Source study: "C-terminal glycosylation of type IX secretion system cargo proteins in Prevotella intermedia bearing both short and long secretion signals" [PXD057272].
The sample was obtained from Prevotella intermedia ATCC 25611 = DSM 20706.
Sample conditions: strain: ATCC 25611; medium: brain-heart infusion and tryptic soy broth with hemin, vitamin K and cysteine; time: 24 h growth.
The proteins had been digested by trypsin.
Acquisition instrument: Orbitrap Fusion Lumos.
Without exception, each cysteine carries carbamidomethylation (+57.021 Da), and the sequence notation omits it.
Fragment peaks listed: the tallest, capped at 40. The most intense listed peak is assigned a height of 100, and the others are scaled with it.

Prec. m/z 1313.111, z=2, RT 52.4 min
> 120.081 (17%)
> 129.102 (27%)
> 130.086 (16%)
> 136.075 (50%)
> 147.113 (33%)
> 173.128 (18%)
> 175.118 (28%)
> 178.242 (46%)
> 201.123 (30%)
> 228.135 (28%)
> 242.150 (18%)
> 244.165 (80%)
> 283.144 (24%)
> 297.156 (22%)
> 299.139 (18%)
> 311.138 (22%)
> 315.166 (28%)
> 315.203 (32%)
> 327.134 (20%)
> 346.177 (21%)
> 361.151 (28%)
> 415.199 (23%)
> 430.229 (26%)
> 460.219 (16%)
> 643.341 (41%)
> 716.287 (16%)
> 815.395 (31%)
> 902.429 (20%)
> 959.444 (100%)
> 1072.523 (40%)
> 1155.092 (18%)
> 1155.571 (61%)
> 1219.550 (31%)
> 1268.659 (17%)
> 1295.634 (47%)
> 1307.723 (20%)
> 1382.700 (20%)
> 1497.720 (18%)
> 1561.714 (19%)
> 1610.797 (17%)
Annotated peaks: 147.11 -> y(1) +K, 244.17 -> y(2) +P, 315.20 -> y(3) +A, 430.23 -> y(4) +D, 643.34 -> y(6) +NV, 815.40 -> y(8) +GD, 902.43 -> y(9) +S, 959.44 -> y(10) +G, 1072.52 -> y(11) +I, 1561.71 -> y(15), 228.14 -> b(3) +GAV, 315.17 -> b(4) +S, 129.10 -> y(1)-18, 130.09 -> y(1)-17, 1155.57 -> y(12)-64, 1382.70 -> y(14)-64, 1497.72 -> y(15)-64, 1610.80 -> y(16)-64, 297.16 -> b(4)-18, 460.22 -> b(5)-18, 283.14 -> int. YF-28, 299.14 -> int. YY-28, 311.14 -> int. YF, 327.13 -> int. YY, 120.08 -> imm. F, 136.08 -> imm. Y
Likeliest peptide: GAVSYYFYLDNIM[Oxidation]IGSGDNVDAPK
Est. probability: 0.99
Not ruled out: none in contention
Formula: C118H173N27O39S | Theoretical neutral mass: 2624.2105 Da | Backbone bonds with an ion: 12 of 23 | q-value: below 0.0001 | Measured neutral mass: 2624.207 Da